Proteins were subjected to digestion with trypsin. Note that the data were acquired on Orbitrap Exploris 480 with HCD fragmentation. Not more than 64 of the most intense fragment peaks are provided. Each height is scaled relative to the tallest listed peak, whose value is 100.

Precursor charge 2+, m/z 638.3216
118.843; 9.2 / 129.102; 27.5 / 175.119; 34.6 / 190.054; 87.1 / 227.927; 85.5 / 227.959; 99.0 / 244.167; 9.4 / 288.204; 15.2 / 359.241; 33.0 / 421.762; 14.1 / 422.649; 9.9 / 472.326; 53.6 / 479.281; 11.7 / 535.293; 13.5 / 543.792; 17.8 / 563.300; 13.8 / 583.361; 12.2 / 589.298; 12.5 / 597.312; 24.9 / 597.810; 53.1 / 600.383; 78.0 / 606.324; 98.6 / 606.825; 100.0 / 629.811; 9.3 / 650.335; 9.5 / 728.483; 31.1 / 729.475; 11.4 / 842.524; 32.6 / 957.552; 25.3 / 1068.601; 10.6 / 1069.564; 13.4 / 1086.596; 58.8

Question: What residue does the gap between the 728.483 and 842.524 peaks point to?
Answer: gap=114.041; residue=asparagine (N); residue mass=114.043

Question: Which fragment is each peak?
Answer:
y1: 175.119
b1: 190.054
y2: 288.204
y3: 359.241
y7++: 421.762
y4: 472.326
y8++: 479.281
y9-NH3++: 535.293
y5-NH3: 583.361
y5: 600.383
parent-CH4SO++: 606.324
parent-CH4SO++ 13C: 606.825
parent-NH3++: 629.811
y6: 728.483
y7: 842.524
y8: 957.552
y9-NH3: 1069.564
y9: 1086.596

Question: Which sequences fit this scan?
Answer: [Acetyl]-M[Oxidation]EDNKQLALR
ID confidence: almost certain

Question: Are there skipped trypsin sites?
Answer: The missed-cleavage count is 1, with no cut after K5.